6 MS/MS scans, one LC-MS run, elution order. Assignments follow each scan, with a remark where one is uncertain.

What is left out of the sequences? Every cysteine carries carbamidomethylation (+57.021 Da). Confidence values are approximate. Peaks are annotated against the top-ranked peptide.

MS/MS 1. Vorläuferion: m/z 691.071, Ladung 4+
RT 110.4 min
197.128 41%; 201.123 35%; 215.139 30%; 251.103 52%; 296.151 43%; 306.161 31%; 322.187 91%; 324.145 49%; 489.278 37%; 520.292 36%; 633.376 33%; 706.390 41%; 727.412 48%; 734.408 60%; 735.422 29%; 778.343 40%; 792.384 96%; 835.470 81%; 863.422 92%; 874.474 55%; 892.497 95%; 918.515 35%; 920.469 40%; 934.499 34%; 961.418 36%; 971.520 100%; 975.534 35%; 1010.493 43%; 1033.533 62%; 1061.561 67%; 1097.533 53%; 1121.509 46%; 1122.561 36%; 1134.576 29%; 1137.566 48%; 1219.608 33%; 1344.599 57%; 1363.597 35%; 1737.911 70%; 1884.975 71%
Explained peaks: 792.384 -> y7; 863.422 -> y8; 1121.509 -> y10-H2O; 1010.493 -> y9; 778.343 -> b7-H2O; 489.278 -> y4; 1363.597 -> b13-NH3
First choice: QLCAEHGISPEGTLEEFATSDADRK (prob. 0.60)
Precursor neutral mass: 2760.255 Da

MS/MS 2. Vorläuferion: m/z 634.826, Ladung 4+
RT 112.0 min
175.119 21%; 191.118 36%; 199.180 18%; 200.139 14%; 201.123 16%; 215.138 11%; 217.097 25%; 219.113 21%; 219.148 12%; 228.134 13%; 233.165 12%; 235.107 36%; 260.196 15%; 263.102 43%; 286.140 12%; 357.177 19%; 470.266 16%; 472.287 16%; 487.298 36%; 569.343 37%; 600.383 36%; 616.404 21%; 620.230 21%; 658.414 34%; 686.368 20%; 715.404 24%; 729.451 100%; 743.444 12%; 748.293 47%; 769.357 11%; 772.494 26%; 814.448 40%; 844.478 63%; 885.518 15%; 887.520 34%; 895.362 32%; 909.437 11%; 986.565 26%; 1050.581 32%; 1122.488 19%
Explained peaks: 748.293 -> b6; 487.298 -> y4; 600.383 -> y5; 895.362 -> b7; 986.565 -> y9; 715.404 -> y6; 620.230 -> b5; 1122.488 -> b9; 885.518 -> y8; 286.140 -> int. AVD
First choice: CHHNAQFLNLSDITAVDIPSRK (prob. 0.90)
Modified residues: only the fixed ones
Formula: C109H174N34O34S
Precursor neutral mass: 2535.275 Da

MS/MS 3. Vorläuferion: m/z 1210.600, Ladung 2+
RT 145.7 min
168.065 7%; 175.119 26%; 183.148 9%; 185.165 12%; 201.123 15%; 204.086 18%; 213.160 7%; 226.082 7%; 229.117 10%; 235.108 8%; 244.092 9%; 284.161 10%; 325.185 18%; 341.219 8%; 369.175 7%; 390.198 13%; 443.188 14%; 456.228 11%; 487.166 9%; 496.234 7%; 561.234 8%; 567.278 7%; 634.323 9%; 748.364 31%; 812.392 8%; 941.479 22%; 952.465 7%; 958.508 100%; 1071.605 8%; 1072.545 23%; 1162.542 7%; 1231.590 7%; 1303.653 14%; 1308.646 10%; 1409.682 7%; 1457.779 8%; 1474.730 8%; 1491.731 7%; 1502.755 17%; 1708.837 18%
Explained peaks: 958.508 -> y8; 748.364 -> y6; 941.479 -> y8-NH3; 325.185 -> int. PIN; 390.198 -> y3; 185.165 -> a2; 456.228 -> int. PINM; 634.323 -> y5; 341.219 -> b4; 567.278 -> b6-NH3; 213.160 -> b2
First choice: LVGAENAYTAQCALPINMLNEK (prob. 0.90)
Modified residues: only the fixed ones
Formula: C104H170N28O34S2
Precursor neutral mass: 2419.185 Da

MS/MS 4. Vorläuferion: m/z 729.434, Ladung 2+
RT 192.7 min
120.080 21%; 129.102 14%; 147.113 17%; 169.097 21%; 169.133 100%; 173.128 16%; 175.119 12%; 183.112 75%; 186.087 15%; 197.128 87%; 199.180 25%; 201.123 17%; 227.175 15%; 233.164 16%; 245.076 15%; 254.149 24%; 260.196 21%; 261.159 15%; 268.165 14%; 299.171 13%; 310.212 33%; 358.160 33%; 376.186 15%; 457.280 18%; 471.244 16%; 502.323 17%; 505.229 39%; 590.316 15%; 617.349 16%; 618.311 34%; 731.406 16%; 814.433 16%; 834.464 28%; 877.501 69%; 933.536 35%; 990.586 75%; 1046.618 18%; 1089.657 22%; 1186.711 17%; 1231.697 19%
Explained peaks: 990.586 -> y8; 183.112 -> b2-H2O; 877.501 -> y7; 505.229 -> int. FIDE; 310.212 -> int. PVI; 358.160 -> int. IDE; 254.149 -> b3-H2O; 1089.657 -> y9; 120.080 -> immonium F; 260.196 -> y2; 457.280 -> int. PVIF; 502.323 -> y4; 147.113 -> y1; 1186.711 -> y10; 201.123 -> b2; 173.128 -> a2; 617.349 -> y5; 471.244 -> int. IDEI; 376.186 -> int. FID; 129.102 -> y1-H2O; 268.165 -> int. APV
First choice: ISAPVIFIDEILK (prob. 0.99)
Modified residues: none
Formula: C70H116N14O19
Precursor neutral mass: 1456.853 Da

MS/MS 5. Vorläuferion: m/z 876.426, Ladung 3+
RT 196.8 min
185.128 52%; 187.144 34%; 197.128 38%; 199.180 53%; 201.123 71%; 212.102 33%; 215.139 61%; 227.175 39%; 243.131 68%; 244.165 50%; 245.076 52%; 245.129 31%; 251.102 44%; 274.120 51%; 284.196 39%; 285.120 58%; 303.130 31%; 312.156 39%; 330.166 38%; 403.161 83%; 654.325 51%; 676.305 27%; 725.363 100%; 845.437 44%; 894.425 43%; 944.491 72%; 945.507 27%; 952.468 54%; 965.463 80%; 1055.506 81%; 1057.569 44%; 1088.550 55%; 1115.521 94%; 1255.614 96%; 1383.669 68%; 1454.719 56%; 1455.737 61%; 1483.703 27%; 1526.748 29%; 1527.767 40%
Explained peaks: 725.363 -> y6; 1255.614 -> y11; 1055.506 -> y9; 1383.669 -> y12; 285.120 -> b3-H2O; 1454.719 -> y13; 654.325 -> y5; 312.156 -> int. TLD-H2O; 330.166 -> int. TLD; 303.130 -> b3
First choice: SNTLDESLELAAQSICAVAHEVNR (prob. 0.90)
Modified residues: only the fixed ones
Formula: C108H179N33O41S
Precursor neutral mass: 2626.256 Da

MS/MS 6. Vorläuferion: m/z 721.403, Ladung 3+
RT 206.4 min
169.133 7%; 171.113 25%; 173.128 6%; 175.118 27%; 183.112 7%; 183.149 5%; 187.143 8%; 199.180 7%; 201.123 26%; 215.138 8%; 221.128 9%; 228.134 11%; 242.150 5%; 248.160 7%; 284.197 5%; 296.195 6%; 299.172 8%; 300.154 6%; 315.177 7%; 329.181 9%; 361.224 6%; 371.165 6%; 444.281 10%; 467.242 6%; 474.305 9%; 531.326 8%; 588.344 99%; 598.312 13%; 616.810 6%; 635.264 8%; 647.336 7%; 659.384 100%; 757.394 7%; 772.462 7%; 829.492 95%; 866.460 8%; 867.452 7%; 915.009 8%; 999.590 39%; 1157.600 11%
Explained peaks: 659.384 -> y7; 588.344 -> y6; 829.492 -> y9; 999.590 -> y11; 175.118 -> y1; 201.123 -> int. SL; 171.113 -> b2; 228.134 -> int. GLG; 474.305 -> y4; 329.181 -> int. SLQ; 531.326 -> y5; 299.172 -> int. IQG; 183.112 -> int. SL-H2O; 757.394 -> b7-H2O; 772.462 -> y8; 361.224 -> y3; 173.128 -> int. SL-CO; 300.154 -> b3; 284.197 -> int. LGL; 242.150 -> int. LQ
First choice: VAESLQFFIQGLGLAGGLVSR (prob. 0.99)
Modified residues: none
Formula: C99H160N26O28
Precursor neutral mass: 2161.187 Da

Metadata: The sample derives from Schistosoma mansoni. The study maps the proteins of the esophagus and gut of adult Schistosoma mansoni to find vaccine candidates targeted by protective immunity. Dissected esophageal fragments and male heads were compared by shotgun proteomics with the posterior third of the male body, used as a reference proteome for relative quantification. Recorded for this sample: material: male head; time: adult, 45 days after mouse infection; sex: male. The protease used was trypsin.